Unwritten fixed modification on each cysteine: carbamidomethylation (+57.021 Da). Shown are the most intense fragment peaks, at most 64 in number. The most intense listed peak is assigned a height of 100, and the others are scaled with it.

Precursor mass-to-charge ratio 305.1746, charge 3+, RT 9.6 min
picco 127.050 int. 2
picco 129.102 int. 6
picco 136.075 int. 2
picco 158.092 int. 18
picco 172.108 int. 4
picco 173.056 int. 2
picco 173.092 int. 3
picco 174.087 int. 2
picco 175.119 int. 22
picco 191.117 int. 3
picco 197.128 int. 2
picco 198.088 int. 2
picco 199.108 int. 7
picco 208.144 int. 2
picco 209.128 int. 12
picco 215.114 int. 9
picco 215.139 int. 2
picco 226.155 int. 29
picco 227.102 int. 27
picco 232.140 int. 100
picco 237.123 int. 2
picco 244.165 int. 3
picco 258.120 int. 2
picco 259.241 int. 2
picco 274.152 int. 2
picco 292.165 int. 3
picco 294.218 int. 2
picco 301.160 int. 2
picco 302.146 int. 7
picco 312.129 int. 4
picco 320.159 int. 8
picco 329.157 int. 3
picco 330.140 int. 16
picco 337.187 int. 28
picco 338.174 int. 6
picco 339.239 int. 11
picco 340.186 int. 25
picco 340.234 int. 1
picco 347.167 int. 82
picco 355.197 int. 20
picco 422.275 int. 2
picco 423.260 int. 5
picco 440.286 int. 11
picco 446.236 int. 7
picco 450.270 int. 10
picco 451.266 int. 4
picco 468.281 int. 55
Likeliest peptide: KPELVN(+0.98)GR
Certainty: 0.90
Not ruled out: none in contention
Calculated mass: 912.5029 Da | Precursor mass error: -1.0 ppm | Protein: C4b-binding protein alpha chain (C4BPA, P04003) | Protein positions: 486-493 | Taxon: Homo sapiens | Precursor neutral mass: 912.502 Da | Order not shown by the fragments: K1-P2
Interpreted peaks:
picco 127.050 int. 2 (?)
picco 129.102 int. 6 (?)
picco 136.075 int. 2 (?)
picco 158.092 int. 18 (y1-NH3)
picco 172.108 int. 4 (?)
picco 173.056 int. 2 (int. N(+0.98)G)
picco 173.092 int. 3 (?)
picco 174.087 int. 2 (y3++)
picco 175.119 int. 22 (y1)
picco 191.117 int. 3 (?)
picco 197.128 int. 2 (?)
picco 198.088 int. 2 (?)
picco 199.108 int. 7 (int. PE-CO)
picco 208.144 int. 2 (b2-H2O)
picco 209.128 int. 12 (b2-NH3)
picco 215.114 int. 9 (y2-NH3)
picco 215.139 int. 2 (?)
picco 226.155 int. 29 (b2)
picco 227.102 int. 27 (int. PE)
picco 232.140 int. 100 (y2)
picco 237.123 int. 2 (?)
picco 244.165 int. 3 (?)
picco 258.120 int. 2 (?)
picco 259.241 int. 2 (?)
picco 274.152 int. 2 (?)
picco 292.165 int. 3 (?)
picco 294.218 int. 2 (?)
picco 301.160 int. 2 (?)
picco 302.146 int. 7 (?)
picco 312.129 int. 4 (?)
picco 320.159 int. 8 (?)
picco 329.157 int. 3 (y3-H2O)
picco 330.140 int. 16 (y3-NH3)
picco 337.187 int. 28 (b3-H2O)
picco 338.174 int. 6 (b3-NH3)
picco 339.239 int. 11 (?)
picco 340.186 int. 25 (int. PEL)
picco 340.234 int. 1 (?)
picco 347.167 int. 82 (y3)
picco 355.197 int. 20 (b3)
picco 422.275 int. 2 (?)
picco 423.260 int. 5 (?)
picco 440.286 int. 11 (a4)
picco 446.236 int. 7 (y4)
picco 450.270 int. 10 (b4-H2O)
picco 451.266 int. 4 (?)
picco 468.281 int. 55 (b4)

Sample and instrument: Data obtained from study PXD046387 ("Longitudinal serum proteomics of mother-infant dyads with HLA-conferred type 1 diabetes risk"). Sampled organism(s): Homo sapiens. Experimental condition: material: serum; clinical group: HLA-conferred type 1 diabetes risk. Digested with trypsin. Note that the data were acquired on Q Exactive HF with HCD fragmentation.